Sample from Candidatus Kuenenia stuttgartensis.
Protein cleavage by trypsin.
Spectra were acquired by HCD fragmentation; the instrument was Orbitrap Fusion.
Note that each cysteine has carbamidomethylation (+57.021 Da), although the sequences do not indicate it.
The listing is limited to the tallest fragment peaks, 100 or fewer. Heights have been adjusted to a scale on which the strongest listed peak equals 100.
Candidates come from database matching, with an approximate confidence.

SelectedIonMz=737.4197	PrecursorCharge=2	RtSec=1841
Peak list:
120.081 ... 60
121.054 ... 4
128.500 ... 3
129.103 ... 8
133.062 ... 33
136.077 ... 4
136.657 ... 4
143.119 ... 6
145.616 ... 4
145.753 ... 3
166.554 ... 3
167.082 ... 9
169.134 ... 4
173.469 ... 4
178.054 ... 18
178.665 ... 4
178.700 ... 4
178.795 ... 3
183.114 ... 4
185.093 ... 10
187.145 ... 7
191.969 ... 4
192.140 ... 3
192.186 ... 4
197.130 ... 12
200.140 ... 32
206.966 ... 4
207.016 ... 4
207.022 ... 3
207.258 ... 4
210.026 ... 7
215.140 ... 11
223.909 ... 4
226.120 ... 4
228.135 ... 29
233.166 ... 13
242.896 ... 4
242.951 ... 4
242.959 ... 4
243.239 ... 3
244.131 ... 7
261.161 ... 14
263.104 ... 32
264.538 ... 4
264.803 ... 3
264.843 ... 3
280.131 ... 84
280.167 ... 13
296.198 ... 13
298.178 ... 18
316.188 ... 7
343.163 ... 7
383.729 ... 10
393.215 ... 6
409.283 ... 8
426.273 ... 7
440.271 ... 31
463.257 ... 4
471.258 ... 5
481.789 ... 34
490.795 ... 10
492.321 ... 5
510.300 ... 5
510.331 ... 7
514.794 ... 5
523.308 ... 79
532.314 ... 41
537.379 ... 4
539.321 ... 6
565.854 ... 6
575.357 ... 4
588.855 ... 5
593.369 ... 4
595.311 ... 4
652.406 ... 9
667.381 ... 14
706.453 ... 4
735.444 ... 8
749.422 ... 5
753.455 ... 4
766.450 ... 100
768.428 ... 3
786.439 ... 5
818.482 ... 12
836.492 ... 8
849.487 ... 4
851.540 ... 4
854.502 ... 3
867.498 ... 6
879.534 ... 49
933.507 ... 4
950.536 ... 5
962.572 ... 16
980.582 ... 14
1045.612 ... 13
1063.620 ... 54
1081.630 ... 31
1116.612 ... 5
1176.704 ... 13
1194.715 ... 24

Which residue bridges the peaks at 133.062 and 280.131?
The residue matching the gap of 147.069 is phenylalanine (F), residue mass 147.068.

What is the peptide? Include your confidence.
NLDKPVVITTLFN [0.99]

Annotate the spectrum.
m/z 120.081: immonium F
m/z 133.062: y1
m/z 169.134: int(PV-CO)
m/z 187.145: int(IT-CO)
m/z 197.130: int(PV)
m/z 200.140: a2
m/z 215.140: int(IT)
m/z 228.135: b2
m/z 233.166: int(LF-CO)
m/z 244.131: int(DK)
m/z 261.161: int(LF)
m/z 263.104: y2-NH3
m/z 280.131: y2
m/z 296.198: int(PVV)
m/z 298.178: int(ITT-H2O)
m/z 316.188: int(ITT)
m/z 343.163: b3
m/z 383.729: b7^2
m/z 393.215: y3
m/z 409.283: int(PVVI)
m/z 440.271: b8^2
m/z 463.257: int(TTLF)
m/z 471.258: b4
m/z 481.789: b9-H2O^2
m/z 490.795: b9^2
m/z 510.331: int(PVVIT)
m/z 532.314: b10-H2O^2
m/z 588.855: b11-H2O^2
m/z 595.311: y5
m/z 667.381: b6
m/z 749.422: b7-NH3
m/z 766.450: b7
m/z 851.540: a8
m/z 879.534: b8
m/z 962.572: b9-H2O
m/z 980.582: b9
m/z 1063.620: b10-H2O
m/z 1081.630: b10
m/z 1176.704: b11-H2O
m/z 1194.715: b11

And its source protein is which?
Uncharacterized protein (kuste3558, Q1Q2S9, Kuenenia stuttgartiensis), residues 131 to 143; number of other genes with the same peptide: 2.

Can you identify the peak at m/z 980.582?
At m/z 980.582: b9, corresponding to the first 9 residues (NLDKPVVIT), charge 1+.